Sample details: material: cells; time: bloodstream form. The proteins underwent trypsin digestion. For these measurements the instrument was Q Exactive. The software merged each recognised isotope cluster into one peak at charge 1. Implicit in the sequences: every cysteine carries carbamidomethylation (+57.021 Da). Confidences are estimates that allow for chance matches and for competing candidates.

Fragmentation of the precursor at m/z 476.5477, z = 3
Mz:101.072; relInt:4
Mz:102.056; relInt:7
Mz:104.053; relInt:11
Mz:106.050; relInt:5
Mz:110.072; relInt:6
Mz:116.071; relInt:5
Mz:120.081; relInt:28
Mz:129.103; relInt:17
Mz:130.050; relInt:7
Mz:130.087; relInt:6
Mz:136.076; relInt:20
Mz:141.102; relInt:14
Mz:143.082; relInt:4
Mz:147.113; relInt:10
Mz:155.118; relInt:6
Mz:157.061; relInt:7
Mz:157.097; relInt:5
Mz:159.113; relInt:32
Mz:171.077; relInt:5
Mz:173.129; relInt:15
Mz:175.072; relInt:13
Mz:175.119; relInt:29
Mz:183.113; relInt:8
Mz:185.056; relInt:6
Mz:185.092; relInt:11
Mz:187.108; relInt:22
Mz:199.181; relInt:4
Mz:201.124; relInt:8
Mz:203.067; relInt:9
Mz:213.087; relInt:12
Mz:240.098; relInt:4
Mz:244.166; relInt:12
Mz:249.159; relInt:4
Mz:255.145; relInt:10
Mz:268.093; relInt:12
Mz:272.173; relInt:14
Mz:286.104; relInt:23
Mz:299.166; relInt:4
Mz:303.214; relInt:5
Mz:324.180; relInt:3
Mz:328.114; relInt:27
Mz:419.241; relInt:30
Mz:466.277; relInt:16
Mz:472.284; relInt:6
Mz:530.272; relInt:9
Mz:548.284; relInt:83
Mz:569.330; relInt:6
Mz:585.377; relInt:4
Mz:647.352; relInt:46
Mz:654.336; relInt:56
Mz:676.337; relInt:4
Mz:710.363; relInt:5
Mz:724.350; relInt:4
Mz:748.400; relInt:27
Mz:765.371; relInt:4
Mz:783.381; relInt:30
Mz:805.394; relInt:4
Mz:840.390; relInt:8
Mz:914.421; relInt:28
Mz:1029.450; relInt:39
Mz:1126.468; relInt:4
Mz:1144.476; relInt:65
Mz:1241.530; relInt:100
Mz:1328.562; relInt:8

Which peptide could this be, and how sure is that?
VSPDDMEGMYKR
Conf.: almost certain

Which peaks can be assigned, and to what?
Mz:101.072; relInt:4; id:?
Mz:102.056; relInt:7; id:imm E
Mz:104.053; relInt:11; id:imm M
Mz:106.050; relInt:5; id:?
Mz:110.072; relInt:6; id:?
Mz:116.071; relInt:5; id:?
Mz:120.081; relInt:28; id:?
Mz:129.103; relInt:17; id:?
Mz:130.050; relInt:7; id:?
Mz:130.087; relInt:6; id:?
Mz:136.076; relInt:20; id:imm Y
Mz:141.102; relInt:14; id:?
Mz:143.082; relInt:4; id:?
Mz:147.113; relInt:10; id:?
Mz:155.118; relInt:6; id:?
Mz:157.061; relInt:7; id:?
Mz:157.097; relInt:5; id:int(SP-CO)
Mz:159.113; relInt:32; id:a2
Mz:171.077; relInt:5; id:?
Mz:173.129; relInt:15; id:?
Mz:175.072; relInt:13; id:?
Mz:175.119; relInt:29; id:y1
Mz:183.113; relInt:8; id:?
Mz:185.056; relInt:6; id:?
Mz:185.092; relInt:11; id:int(SP)
Mz:187.108; relInt:22; id:b2
Mz:199.181; relInt:4; id:?
Mz:201.124; relInt:8; id:?
Mz:203.067; relInt:9; id:?
Mz:213.087; relInt:12; id:int(PD)
Mz:240.098; relInt:4; id:?
Mz:244.166; relInt:12; id:?
Mz:249.159; relInt:4; id:?
Mz:255.145; relInt:10; id:?
Mz:268.093; relInt:12; id:?
Mz:272.173; relInt:14; id:?
Mz:286.104; relInt:23; id:?
Mz:299.166; relInt:4; id:y4(2+)
Mz:303.214; relInt:5; id:y2
Mz:324.180; relInt:3; id:?
Mz:328.114; relInt:27; id:int(PDD)
Mz:419.241; relInt:30; id:?
Mz:466.277; relInt:16; id:y3
Mz:472.284; relInt:6; id:?
Mz:530.272; relInt:9; id:?
Mz:548.284; relInt:83; id:?
Mz:569.330; relInt:6; id:?
Mz:585.377; relInt:4; id:?
Mz:647.352; relInt:46; id:?
Mz:654.336; relInt:56; id:y5
Mz:676.337; relInt:4; id:?
Mz:710.363; relInt:5; id:?
Mz:724.350; relInt:4; id:?
Mz:748.400; relInt:27; id:?
Mz:765.371; relInt:4; id:y6-H2O
Mz:783.381; relInt:30; id:y6
Mz:805.394; relInt:4; id:?
Mz:840.390; relInt:8; id:?
Mz:914.421; relInt:28; id:y7
Mz:1029.450; relInt:39; id:y8
Mz:1126.468; relInt:4; id:y9-H2O
Mz:1144.476; relInt:65; id:y9
Mz:1241.530; relInt:100; id:y10
Mz:1328.562; relInt:8; id:y11

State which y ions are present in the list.
y1, y2, y3, y4, y5, y6, y7, y8, y9, y10 and y11.